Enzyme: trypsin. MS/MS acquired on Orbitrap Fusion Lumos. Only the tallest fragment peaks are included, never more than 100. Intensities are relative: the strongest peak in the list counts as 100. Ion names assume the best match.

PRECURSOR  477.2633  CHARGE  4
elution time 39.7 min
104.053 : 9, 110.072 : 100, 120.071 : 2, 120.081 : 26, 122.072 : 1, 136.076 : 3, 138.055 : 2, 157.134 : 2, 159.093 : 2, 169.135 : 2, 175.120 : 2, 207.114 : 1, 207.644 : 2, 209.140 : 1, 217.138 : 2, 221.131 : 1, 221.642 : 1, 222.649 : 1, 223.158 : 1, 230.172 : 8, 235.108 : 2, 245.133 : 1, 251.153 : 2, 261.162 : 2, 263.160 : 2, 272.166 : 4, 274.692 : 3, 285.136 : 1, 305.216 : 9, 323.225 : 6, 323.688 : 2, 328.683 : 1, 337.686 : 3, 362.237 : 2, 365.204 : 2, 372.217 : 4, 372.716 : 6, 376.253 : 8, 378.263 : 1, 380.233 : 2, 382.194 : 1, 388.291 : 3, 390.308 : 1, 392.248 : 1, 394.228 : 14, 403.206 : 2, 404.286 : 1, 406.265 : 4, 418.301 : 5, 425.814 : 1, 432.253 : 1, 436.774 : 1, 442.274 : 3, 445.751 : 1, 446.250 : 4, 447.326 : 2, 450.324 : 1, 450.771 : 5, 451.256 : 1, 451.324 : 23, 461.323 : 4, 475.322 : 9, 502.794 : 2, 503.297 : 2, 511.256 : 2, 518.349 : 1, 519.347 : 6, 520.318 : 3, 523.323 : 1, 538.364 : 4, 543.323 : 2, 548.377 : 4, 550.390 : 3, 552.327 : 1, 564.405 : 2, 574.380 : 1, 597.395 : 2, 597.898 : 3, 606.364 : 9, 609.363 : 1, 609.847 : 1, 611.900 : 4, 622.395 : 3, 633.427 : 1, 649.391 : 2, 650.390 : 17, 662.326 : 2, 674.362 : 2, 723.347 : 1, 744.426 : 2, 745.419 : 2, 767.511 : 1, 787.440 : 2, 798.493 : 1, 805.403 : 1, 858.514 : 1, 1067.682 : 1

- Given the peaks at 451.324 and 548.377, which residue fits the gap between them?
  That is a gap of 97.053, so it matches proline (P) (residue mass 97.053).

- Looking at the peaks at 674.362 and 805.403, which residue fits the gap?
  The interval measures 131.041 and matches methionine (M), residue mass 131.040.

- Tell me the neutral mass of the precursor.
  1905.024 Da, found by subtracting 1.00728 from the m/z and multiplying the difference by 4.

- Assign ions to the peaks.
  y1 +K(tmtpro)	451.324
y2 +P	548.377
y2++	274.692
b1 +(tmtpro)-H	442.274
b1++	221.642
b2 +T	543.323
b2++	272.166
b3 +M	674.362
b3++	337.686
b4 +M	805.403
b4++	403.206
b2-H2O++	263.160
b3-H2O++	328.683
b6-H2O++	511.256
int(FS-CO)	207.114
int(FS)	235.108
imm M	104.053
imm H	110.072
imm F	120.081
intact tag	305.216

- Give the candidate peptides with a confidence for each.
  {"(tmtpro)-HTMMFSATFPK(tmtpro)": "98%"}

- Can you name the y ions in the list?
  y1 and y2.